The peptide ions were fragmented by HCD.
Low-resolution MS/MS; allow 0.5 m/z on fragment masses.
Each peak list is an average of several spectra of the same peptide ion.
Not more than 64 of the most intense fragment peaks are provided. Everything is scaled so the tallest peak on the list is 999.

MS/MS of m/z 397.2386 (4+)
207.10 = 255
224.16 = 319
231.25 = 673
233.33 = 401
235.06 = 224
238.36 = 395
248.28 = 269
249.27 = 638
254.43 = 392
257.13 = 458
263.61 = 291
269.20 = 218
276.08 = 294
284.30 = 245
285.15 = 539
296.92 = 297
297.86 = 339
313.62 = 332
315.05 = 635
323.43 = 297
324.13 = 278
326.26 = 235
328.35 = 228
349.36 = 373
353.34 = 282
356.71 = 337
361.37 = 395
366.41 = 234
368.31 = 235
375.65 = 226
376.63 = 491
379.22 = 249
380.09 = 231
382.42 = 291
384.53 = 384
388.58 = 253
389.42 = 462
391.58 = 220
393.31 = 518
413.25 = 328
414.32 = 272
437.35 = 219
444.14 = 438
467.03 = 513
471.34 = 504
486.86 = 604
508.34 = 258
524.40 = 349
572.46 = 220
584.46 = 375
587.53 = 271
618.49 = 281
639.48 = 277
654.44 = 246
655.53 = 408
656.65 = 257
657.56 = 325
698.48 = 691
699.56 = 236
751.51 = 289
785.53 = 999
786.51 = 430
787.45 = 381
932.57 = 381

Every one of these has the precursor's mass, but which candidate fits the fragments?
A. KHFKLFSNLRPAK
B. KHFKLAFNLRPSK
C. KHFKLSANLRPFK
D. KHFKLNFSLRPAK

Option A. Matched b and y ions by option: 17 for A, 10 for B, 10 for C and 15 for D.

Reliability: 99%
Fragment ions:
| m/z | ion |
|---|---|
| 471.34 | y(4) |
| 584.46 | y(5) |
| 698.48 | y(6) |
| 785.53 | y(7) |
| 393.31 | y(7)²⁺ |
| 932.57 | y(8) |
| 467.03 | y(8)²⁺ |
| 587.53 | y(10)²⁺ |
| 486.86 | y(12)³⁺ |
| 413.25 | b(3) |
| 207.10 | b(3)²⁺ |
| 654.44 | b(5) |
| 248.28 | b(2)-H2O |
| 699.56 | y(6) 13C |
| 786.51 | y(7) 13C |